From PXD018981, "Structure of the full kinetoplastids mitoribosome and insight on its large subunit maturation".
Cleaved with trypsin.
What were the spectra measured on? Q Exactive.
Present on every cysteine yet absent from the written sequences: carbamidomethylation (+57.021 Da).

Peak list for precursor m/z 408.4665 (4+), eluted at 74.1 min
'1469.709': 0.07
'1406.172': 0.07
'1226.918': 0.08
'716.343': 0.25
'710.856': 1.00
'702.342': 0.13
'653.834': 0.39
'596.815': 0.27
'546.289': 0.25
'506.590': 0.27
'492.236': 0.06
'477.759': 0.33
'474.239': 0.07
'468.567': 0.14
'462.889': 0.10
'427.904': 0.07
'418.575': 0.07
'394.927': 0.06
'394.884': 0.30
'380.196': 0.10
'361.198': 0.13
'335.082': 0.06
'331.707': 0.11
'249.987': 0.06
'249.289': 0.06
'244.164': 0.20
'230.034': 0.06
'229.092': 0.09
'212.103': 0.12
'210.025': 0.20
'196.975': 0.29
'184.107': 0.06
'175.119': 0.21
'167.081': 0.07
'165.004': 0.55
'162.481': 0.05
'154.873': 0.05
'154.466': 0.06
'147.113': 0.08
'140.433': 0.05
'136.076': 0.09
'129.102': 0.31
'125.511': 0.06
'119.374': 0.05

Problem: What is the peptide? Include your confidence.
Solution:
* LPNNTHYELFARR - near certain

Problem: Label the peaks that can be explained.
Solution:
175.12: y1
331.71: y5++
477.76: y7++
546.29: y8++
596.82: y9++
653.83: y10++
710.86: y11++
474.24: y11+++
506.59: y12+++
380.20: y12++++
702.34: y11-NH3++
184.11: internal PN-CO
212.10: internal PN
229.09: internal NN
136.08: imm Y